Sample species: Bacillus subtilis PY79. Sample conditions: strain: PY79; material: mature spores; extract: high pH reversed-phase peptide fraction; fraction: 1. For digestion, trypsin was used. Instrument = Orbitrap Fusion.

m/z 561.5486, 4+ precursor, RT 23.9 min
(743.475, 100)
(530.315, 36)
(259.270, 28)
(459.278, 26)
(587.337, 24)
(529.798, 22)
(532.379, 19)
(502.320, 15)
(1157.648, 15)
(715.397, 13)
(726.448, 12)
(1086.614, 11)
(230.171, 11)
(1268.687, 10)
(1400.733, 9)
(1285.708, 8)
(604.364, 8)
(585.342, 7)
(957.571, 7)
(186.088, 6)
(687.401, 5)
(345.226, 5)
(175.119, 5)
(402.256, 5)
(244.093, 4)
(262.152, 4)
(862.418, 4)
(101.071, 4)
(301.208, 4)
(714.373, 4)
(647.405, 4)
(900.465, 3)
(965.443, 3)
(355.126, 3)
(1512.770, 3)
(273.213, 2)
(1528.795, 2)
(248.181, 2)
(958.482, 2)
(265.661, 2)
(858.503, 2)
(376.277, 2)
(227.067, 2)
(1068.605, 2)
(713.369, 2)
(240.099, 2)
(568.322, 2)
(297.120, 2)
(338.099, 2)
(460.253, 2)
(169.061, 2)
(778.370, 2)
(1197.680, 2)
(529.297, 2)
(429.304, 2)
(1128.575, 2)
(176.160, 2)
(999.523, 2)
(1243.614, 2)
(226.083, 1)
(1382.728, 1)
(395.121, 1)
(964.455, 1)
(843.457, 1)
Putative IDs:
  [TMT6plex]-ATGAGQQDQAEVDPNK[TMT6plex]R (prob. 99%)
Modified residues: a TMT 6/10/11-plex tag on the N-terminus and a TMT 6/10/11-plex tag on K16
Molecular formula: C87[13C]8H157N27[15N]2O33
Monoisotopic mass: 2242.1708 Da
Error: -2.4 ppm
Protein's organism: Bacillus subtilis
Residues the ladder does not order: P14-N15
What each peak is:
175.12 → y1
532.38 → y2
743.48 → y4
858.50 → y5
957.57 → y6
1086.61 → y7
1157.65 → y8
1285.71 → y9
1400.73 → y10
1528.80 → y11
301.21 → b1
402.26 → b2
459.28 → b3
530.32 → b4
587.34 → b5
715.40 → b6
843.46 → b7
958.48 → b8
726.45 → y4-NH3
1068.61 → y7-H2O
1268.69 → y9-NH3
1382.73 → y10-H2O
273.21 → a1
502.32 → a4
687.40 → a6
186.09 → int GQ
244.09 → int QD
101.07 → imm(Q)
230.17 → whole tag